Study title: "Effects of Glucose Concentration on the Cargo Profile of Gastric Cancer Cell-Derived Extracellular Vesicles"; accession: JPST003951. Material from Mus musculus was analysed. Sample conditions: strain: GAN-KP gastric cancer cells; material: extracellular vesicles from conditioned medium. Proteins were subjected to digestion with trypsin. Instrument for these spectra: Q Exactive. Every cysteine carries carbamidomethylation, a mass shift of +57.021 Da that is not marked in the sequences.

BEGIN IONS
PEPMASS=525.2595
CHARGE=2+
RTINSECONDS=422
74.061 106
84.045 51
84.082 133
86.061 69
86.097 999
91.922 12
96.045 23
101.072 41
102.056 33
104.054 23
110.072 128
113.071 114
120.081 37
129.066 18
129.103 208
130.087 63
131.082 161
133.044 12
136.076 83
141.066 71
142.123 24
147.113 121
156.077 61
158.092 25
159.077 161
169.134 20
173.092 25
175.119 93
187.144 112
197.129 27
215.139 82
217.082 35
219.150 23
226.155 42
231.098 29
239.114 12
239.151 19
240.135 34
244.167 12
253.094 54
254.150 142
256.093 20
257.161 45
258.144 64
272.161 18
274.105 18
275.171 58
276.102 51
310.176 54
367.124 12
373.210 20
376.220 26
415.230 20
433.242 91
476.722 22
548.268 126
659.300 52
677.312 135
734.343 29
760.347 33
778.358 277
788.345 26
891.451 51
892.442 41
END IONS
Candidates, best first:
1) GTLTEDGTQK	very high
Modifications: none
Molecular formula: C42H72N12O19
Calculated monoisotopic mass: 1048.5037 Da
Precursor mass error: +0.7 ppm
Share of listed intensity explained: 75%
Bond coverage: 8 of 9
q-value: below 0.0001
Protein match: Coagulation factor V (F5, O88783)
Residues: 195-204
Protein's organism: Mus musculus
Precursor neutral mass: 1048.504 Da
Residues whose order the peaks leave open: G1-T2
Annotated peaks: 86.097 = immonium L/I, 778.358 = y7, 129.103 = y1-H2O, 159.077 = b2, 131.082 = a2, 254.150 = b3-H2O, 677.312 = y6, 84.082 = immonium K-NH3, 548.268 = y5, 147.113 = y1, 187.144 = internal TL-CO, 74.061 = immonium T, 433.242 = y4, 215.139 = internal TL, 141.066 = b2-H2O, 258.144 = y2-NH3, 130.087 = y1-NH3, 275.171 = y2, 659.300 = y6-H2O, 84.045 = immonium E-H2O, 891.451 = y8, 257.161 = y2-H2O, 101.072 = immonium Q, 102.056 = immonium E, 760.347 = y7-H2O, 231.098 = internal TE, 197.129 = internal TL-H2O, 376.220 = y3, 373.210 = b4, 256.093 = internal DGT-H2O, 415.230 = y4-H2O, 274.105 = internal DGT, 272.161 = b3, 244.167 = a3